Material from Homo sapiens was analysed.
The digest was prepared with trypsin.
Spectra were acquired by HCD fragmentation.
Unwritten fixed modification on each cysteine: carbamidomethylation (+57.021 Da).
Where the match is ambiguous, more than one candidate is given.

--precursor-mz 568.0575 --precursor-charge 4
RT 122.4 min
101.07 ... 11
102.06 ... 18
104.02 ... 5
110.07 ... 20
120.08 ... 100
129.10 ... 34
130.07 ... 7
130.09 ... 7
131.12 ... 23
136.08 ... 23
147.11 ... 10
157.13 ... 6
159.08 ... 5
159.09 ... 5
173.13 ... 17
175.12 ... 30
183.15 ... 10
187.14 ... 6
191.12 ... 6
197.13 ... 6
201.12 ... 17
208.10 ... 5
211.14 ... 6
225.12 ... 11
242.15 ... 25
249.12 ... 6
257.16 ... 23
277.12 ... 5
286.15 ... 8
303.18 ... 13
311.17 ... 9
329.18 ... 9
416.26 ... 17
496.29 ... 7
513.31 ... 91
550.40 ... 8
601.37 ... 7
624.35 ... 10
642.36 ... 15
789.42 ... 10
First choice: LQSLLAQHKDFGAAFEPLQR
Match probability: 90%
Chemical formula: C103H161N29O29
Calculated monoisotopic mass: 2268.2015 Da
Mass error: -0.3 ppm
Bond coverage: 8 of 19
Protein: Nesprin-3 (SYNE3, Q6ZMZ3)
Neutral mass: 2268.201 Da
Order not fixed by the main ion series: L1-Q2, L4-A14
Assigned peaks: y1 +R (175.12) | y2 +Q (303.18) | y3 +L (416.26) | y4 +P (513.31) | y4(2+) (257.16) | y5 +E (642.36) | y6 +F (789.42) | b2 +LQ (242.15) | b3 +S (329.18) | y2-NH3 (286.15) | y4-NH3 (496.29) | y5-H2O (624.35) | b2-NH3 (225.12) | b3-H2O (311.17) | internal-SL-CO (173.13) | internal-PL-CO (183.15) | internal-SL (201.12) | internal-PL (211.14) | internal-FE-CO (249.12) | internal-FE (277.12) | immonium Q (101.07) | immonium E (102.06) | immonium H (110.07) | immonium F (120.08)